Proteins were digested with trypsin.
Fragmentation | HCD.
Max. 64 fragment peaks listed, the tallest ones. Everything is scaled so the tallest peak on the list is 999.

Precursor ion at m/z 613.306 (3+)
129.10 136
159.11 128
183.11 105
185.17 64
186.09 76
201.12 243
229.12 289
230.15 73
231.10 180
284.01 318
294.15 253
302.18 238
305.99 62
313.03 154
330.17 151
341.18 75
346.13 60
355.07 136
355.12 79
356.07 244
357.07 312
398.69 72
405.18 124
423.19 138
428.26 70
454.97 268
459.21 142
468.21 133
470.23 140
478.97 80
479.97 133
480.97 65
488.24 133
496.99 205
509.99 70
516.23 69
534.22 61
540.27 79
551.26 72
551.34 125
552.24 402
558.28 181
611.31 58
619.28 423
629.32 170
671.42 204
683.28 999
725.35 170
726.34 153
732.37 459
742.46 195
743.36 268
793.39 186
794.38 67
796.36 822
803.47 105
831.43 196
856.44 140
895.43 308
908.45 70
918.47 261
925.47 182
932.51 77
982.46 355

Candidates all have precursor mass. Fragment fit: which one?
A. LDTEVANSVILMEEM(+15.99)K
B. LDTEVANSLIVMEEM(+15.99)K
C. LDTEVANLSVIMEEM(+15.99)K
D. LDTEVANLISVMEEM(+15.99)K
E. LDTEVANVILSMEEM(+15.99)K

C, LDTEVANLSVIMEEM(+15.99)K.

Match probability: 99%
Peak annotations: 683.28 y5; 796.36 y6; 732.37 y6-CH4SO; 619.28 y5-CH4SO; 552.24 y4; 982.46 y8; 895.43 y7; 229.12 b2; 743.36 b7; 918.47 y8-CH4SO; 294.15 y2; 201.12 a2; 831.43 y7-CH4SO; 925.47 b9-H2O; 558.28 b5; 231.10 internal TE; 629.32 b6; 725.35 b7-H2O; 726.34 b7-NH3; 330.17 b3; 459.21 b4; 856.44 b8; 423.19 y3; 129.10 y1-H2O; 488.24 y4-CH4SO; 405.18 y3-H2O; 540.27 b5-H2O; 186.09 internal AN; 230.15 y2-CH4SO; 398.69 y6 2+; 534.22 y4-H2O; 346.13 internal DTE; 611.31 b6-H2O